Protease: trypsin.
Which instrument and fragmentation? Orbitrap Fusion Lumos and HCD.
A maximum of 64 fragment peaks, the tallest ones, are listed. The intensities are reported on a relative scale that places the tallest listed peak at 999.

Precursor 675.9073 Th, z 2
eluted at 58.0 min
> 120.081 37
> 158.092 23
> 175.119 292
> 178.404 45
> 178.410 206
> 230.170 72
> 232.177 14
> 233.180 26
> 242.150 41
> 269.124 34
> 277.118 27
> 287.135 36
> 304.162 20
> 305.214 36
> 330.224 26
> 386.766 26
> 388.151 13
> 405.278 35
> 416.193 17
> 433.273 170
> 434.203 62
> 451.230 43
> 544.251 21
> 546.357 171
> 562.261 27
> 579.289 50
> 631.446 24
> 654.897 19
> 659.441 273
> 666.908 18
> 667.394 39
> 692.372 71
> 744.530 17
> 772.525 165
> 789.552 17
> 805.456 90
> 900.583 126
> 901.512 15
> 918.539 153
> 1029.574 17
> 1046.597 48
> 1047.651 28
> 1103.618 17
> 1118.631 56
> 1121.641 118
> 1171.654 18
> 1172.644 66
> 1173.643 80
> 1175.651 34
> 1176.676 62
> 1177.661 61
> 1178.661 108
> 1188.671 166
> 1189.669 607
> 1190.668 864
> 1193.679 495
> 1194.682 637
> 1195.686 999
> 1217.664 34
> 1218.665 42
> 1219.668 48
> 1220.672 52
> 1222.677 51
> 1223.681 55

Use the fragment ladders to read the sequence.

Charge 2+ and m/z 675.9073 put the neutral mass of the precursor at 1349.800 Da.

With water plus a proton (19.018) as the starting point, the y ladder from the C-terminus reads:
y1 175.119: +156.101 = R
y2 304.162: +129.043 = E
y3 451.230: +147.068 = F
y4 579.289: +128.059 = Q
y5 692.372: +113.083 = L/I
y6 805.456: +113.084 = L/I
y7 918.539: +113.083 = L/I
Difference between MH+ and the last y ion: 432.27 = Q with the terminal +304.21

In the b series, reading runs from the N-terminus and begins at a proton (1.007):
b1 433.273: +432.266 = Q with the terminal +304.21
b2 546.357: +113.084 = L/I
b3 659.441: +113.084 = L/I
b4 772.525: +113.084 = L/I
b5 900.583: +128.058 = Q
b6 1047.651: +147.068 = F
End of the b ladder to MH+ - H2O: 285.15 = a gap consistent with E + R, or V + W

The match is the peptide (+304.21)-QLLLQFER. Its calculated mass is 1349.799 Da. The masses do not tell L from I, so that choice is not read from the ladders.

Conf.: confident
Assignments: 175.119 y1, 659.441 b3, 546.357 b2, 433.273 b1, 772.525 b4, 918.539 y7, 900.583 b5, 805.456 y6, 692.372 y5, 434.203 y3-NH3, 579.289 y4, 451.230 y3, 667.394 parent-NH3^2+, 120.081 F immonium, 287.135 y2-NH3, 305.214 whole tag, 405.278 a1, 1047.651 b6, 562.261 y4-NH3, 631.446 a3, 158.092 y1-NH3, 304.162 y2, 666.908 parent-H2O^2+, 744.530 a4, 901.512 y7-NH3